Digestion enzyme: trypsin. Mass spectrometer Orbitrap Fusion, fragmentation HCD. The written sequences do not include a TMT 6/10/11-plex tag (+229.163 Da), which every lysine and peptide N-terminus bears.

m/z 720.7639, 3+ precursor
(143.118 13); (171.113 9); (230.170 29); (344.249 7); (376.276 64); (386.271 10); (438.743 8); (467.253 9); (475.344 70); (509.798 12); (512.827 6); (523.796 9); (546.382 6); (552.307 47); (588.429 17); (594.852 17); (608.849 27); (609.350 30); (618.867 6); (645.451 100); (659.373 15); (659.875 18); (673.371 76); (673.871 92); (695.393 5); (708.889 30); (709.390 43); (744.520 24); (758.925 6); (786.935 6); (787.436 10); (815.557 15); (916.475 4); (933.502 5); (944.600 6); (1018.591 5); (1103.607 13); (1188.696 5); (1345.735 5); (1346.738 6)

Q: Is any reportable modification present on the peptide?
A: Negative.

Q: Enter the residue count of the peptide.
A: Residue count: 16.

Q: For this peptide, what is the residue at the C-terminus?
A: That is lysine (K).

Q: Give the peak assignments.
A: y1 +K (376.28) | y2 +V (475.34) | y3 +I (588.43) | y4 +G (645.45) | y5 +V (744.52) | y6 +A (815.56) | y7 +E (944.60) | b1 +R (386.27) | b5++ (438.74) | b6 +G (933.50) | b6++ (467.25) | b7++ +L (523.80) | b8 +G (1103.61) | b8++ (552.31) | b9++ +L (608.85) | b10 +E (1345.74) | b10++ (673.37) | b11++ +A (708.89) | b13++ +VG (786.94) | b6-NH3 (916.48) | int(GL-CO) (143.12) | int(GL) (171.11) | tag ion (230.17) | b9++ 13C (609.35) | b10++ 13C (673.87) | b11++ 13C (709.39) | b13++ 13C (787.44) | b10 13C (1346.74)

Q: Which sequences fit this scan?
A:
1. RPYTEGLGLEAVGIVK (confidence 99%)

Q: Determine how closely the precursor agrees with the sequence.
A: Compared with the calculated m/z (720.7646), the error amounts to -1.0 ppm.

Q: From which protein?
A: Dihydrolipoyl dehydrogenase (Dld, Q9VVL7), residues 311 to 326.